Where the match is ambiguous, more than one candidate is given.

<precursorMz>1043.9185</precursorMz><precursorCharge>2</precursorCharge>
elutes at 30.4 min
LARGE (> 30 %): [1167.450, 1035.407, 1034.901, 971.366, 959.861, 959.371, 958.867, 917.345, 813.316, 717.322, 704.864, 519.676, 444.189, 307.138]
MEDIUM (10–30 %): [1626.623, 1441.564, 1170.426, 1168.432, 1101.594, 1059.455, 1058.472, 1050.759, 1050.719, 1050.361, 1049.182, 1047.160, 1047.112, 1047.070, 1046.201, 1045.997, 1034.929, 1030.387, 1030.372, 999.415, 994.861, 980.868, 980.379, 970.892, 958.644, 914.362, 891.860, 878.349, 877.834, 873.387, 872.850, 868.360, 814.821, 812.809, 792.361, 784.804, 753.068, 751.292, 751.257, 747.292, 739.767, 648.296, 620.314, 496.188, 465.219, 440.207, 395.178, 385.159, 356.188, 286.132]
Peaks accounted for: 307.138 y2; 648.296 b6; 717.322 b7-18; 751.292 y5; 812.809 y12^2; 813.316 b13-18^2; 914.362 y6; 958.867 y14^2; 959.371 y14^2 isotope; 970.892 b15^2; 1034.929 p-18^2; 1035.407 p-17^2; 1058.472 b9; 1626.623 b13-17
Peptide: VAYEGQSWHDYC(+57.02)FHC(+57.02)K, 99%
Modified residues: carbamidomethylation on C12 and carbamidomethylation on C15
Formula: C93H123N25O27S2
Monoisotopic mass: 2085.8462 Da
Error: -11.4 ppm
Share of listed intensity explained: 32%
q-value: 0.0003
Observed mass: 2085.822 Da

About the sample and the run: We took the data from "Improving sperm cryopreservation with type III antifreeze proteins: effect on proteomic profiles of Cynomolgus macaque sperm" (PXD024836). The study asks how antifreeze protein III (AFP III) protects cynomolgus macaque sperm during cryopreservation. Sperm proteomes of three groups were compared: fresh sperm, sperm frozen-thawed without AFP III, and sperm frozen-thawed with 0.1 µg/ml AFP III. Conditions of this sample: organism: Macaca fascicularis; material: sperm. Protease used: trypsin. Acquired on timsTOF Pro.